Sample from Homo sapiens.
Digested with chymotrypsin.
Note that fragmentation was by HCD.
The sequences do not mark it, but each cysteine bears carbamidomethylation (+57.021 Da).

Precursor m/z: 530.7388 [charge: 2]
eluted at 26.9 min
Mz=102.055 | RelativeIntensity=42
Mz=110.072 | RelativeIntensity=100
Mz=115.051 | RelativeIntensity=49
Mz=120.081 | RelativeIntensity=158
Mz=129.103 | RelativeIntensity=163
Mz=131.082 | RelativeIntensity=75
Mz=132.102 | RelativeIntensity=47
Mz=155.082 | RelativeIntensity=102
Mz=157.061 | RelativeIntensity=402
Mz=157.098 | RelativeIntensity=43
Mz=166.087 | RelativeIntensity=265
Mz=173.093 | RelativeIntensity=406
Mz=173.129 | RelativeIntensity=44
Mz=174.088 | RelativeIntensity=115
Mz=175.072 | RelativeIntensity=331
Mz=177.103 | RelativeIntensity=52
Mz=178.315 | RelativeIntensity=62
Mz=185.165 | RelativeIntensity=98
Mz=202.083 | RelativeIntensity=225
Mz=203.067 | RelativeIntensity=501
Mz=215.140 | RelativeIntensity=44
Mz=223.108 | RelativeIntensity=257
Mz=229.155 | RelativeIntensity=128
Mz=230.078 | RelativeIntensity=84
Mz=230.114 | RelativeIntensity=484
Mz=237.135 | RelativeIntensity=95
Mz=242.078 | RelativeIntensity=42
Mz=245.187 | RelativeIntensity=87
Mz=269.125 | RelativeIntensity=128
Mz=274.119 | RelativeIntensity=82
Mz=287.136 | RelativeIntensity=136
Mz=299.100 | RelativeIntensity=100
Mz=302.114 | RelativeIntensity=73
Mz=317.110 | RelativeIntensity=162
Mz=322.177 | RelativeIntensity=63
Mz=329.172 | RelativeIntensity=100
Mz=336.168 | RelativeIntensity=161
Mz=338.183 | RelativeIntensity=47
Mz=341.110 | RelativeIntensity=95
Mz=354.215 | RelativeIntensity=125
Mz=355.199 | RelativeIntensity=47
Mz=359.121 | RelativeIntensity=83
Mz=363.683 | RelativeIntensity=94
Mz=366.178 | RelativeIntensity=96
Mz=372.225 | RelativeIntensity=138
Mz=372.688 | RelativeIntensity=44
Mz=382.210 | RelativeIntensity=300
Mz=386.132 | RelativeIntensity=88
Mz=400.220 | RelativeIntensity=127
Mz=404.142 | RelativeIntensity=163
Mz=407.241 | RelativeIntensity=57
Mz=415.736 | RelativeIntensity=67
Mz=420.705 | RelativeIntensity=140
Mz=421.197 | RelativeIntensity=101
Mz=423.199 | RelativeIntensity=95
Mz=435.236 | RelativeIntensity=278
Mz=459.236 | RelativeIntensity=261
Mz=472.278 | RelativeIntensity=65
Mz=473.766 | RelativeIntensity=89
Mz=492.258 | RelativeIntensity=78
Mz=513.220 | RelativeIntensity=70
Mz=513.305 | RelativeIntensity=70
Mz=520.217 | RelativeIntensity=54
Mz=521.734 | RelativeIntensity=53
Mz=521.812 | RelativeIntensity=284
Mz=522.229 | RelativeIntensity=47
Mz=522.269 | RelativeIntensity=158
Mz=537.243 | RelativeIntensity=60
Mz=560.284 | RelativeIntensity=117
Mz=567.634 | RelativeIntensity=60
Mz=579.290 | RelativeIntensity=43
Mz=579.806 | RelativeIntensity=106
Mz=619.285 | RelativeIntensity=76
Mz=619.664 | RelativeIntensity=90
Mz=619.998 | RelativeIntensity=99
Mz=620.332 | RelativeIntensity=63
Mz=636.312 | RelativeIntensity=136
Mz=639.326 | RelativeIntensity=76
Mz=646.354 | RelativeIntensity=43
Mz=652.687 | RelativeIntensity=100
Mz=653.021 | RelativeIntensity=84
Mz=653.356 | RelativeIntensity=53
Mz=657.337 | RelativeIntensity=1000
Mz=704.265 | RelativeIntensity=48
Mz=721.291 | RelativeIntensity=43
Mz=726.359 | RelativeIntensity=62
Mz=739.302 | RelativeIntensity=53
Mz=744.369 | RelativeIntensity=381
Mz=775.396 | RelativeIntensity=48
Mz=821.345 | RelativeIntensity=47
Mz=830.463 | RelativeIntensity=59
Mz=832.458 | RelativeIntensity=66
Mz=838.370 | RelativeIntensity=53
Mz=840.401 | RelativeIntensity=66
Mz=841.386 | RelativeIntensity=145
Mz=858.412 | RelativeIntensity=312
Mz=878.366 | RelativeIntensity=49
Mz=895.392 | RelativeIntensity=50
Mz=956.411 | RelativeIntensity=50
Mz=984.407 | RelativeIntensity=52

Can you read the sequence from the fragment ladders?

Converting the precursor at m/z 530.7388 (2+) to neutral mass gives 1059.463 Da.

Series: y; read from: C-terminus; start: water plus a proton (19.018):
y1 166.087: +147.069 = F
y2 223.108: +57.021 = G
y3 322.177: +99.069 = V
y4 459.236: +137.059 = H
y5 560.284: +101.048 = T
y6 657.337: +97.053 = P
y7 744.369: +87.032 = S
y8 858.412: +114.043 = N
Last y ion to whole peptide (MH+): 202.06 = possibly A + M, or D + S (order not shown)

From the N-terminus, the b series, with one proton (1.007) as its origin:
b2 203.067: +202.060 = possibly A + M, or D + S (order not shown)
b3 317.110: +114.043 = N
b4 404.142: +87.032 = S
b ion 739.302: +335.160 = unidentified residues
b ion 838.370: +99.068 = V
b ion 895.392: +57.022 = G
From the final b ion to the whole peptide (MH+ minus water): 147.07 = F

Together the steps give (202.060 Da)NSPTHVGF, with each open stretch written as its mass.

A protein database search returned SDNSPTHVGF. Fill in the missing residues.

SD weighs 202.059, for the gap of 202.060.
Peptide mass: 1059.462 Da (calculated).

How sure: confident, 99%
Peak labels:
110.072 → imm. H
120.081 → imm. F
129.103 → int VG-CO
157.098 → int VG
166.087 → y1
174.088 → int NS-CO
175.072 → a2
202.083 → int NS
203.067 → b2
223.108 → y2
230.078 → int DN
237.135 → int HV
299.100 → b3-H2O
317.110 → b3
322.177 → y3
329.172 → y6++
336.168 → int PTH
338.183 → int THV
363.683 → y7-H2O++
372.688 → y7++
386.132 → b4-H2O
404.142 → b4
420.705 → y8-H2O++
421.197 → y8-NH3++
423.199 → int SPTH
435.236 → int PTHV
459.236 → y4
492.258 → int PTHVG
521.734 → parent-H2O++
522.229 → parent-NH3++
560.284 → y5
639.326 → y6-H2O
657.337 → y6
721.291 → b7-H2O
726.359 → y7-H2O
739.302 → b7
744.369 → y7
821.345 → b8-NH3
838.370 → b8
840.401 → y8-H2O
841.386 → y8-NH3
858.412 → y8
878.366 → b9-NH3
895.392 → b9
956.411 → y9-NH3